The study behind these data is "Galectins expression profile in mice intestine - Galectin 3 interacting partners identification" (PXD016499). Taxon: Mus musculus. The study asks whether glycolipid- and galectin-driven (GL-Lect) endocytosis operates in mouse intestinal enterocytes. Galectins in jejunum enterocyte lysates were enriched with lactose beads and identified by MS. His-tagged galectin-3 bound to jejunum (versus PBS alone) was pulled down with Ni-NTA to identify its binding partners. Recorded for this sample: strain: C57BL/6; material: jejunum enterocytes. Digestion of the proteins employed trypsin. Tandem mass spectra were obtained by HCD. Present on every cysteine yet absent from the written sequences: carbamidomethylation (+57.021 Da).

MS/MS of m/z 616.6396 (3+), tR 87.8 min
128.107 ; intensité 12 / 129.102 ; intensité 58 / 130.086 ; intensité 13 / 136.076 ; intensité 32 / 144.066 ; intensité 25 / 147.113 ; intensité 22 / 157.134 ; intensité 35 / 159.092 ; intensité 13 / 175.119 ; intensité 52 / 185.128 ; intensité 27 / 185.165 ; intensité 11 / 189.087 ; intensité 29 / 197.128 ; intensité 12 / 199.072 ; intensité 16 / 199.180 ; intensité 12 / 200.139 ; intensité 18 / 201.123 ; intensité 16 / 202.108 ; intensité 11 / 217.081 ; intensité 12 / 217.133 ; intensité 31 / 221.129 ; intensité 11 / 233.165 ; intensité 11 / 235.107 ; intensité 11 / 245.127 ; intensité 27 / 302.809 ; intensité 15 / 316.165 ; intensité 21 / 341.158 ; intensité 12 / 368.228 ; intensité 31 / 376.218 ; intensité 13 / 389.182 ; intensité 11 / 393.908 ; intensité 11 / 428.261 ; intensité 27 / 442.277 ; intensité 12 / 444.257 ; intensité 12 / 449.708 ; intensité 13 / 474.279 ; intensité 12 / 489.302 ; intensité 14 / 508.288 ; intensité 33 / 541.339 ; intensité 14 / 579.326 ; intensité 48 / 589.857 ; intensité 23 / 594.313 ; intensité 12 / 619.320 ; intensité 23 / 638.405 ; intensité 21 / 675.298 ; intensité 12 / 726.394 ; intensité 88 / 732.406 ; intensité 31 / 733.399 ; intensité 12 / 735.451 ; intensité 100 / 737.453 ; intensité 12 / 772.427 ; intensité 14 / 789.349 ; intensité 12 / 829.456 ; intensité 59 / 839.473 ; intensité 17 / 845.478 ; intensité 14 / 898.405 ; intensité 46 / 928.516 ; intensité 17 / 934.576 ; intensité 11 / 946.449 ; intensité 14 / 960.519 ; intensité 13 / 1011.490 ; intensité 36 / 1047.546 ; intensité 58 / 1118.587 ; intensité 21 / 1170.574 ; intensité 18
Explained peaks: 129.102 = y1-H2O, 130.086 = y1-NH3, 147.113 = y1, 159.092 = immonium W, 376.218 = y3, 389.182 = b3, 489.302 = y4, 772.427 = y6, 789.349 = b7, 829.456 = y7, 928.516 = y8
Peptide: [Acetyl]-QFASQANMVGPWIQTK (prob. 40%)
Precursor neutral mass: 1846.897 Da